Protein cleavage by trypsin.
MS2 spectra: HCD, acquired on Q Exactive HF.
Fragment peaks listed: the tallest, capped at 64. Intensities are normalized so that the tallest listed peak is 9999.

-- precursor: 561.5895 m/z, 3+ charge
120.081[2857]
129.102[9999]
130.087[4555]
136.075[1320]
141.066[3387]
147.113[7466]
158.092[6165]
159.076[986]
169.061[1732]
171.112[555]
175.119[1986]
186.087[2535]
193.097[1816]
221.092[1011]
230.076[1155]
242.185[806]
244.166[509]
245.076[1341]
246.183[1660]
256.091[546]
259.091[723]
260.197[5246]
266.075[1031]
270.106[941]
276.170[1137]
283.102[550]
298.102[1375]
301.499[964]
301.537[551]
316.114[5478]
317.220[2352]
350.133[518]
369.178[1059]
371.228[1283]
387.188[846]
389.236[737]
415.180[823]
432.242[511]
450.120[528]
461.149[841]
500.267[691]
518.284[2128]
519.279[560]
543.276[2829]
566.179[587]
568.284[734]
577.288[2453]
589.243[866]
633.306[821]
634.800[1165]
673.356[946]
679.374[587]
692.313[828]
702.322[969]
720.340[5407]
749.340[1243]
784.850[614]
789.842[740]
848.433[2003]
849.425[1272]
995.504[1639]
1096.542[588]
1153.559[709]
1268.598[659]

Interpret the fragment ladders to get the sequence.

The precursor at m/z 561.5895, charge 3+, has a neutral mass of 1681.747 Da.

The y-ion series, read from the C-terminus, with a start of 19.018 (water plus a proton):
y1 147.113: +128.095 = K
y2 260.197: +113.084 = L/I
y3 389.236: +129.039 = E
y4 518.284: +129.048 = E
y5 633.306: +115.022 = D
y6 720.340: +87.034 = S
y7 848.433: +128.093 = K
y8 995.504: +147.071 = F
y9 1096.542: +101.038 = T
y10 1153.559: +57.017 = G
y11 1268.598: +115.039 = D
Last y ion to MH+: 414.16 = an unassigned stretch

Combined: {414.16}DGTFKSDEELK. These steps give only the mass of each gap. Any L could be I.

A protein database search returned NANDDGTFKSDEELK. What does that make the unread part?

NAND weighs 414.150, for the gap of 414.16.
The whole peptide comes to 1681.743 Da, against 1681.747 measured.

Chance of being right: 0.99
Matched peaks: 129.102: y1-H2O | 147.113: y1 | 158.092: a2 | 720.340: y6 | 260.197: y2 | 130.087: y1-NH3 | 141.066: GT-H2O internal | 120.081: F immonium | 186.087: b2 | 577.288: y10 2+ | 518.284: y4 | 848.433: y7 | 169.061: b2-NH3 | 995.504: y8 | 245.076: DE internal | 371.228: y3-H2O | 749.340: y13 2+ | 634.800: y11 2+ | 230.076: ND internal | 276.170: FK internal | 159.076: GT internal | 702.322: y6-H2O | 461.149: SDEE internal | 692.313: y12 2+ | 633.306: y5 | 242.185: y2-H2O | 389.236: y3 | 568.284: y10-H2O 2+ | 259.091: EE internal | 1153.559: y10 | 500.267: y4-H2O | 1268.598: y11 | 784.850: y14 2+ | 1096.542: y9 | 283.102: b3-NH3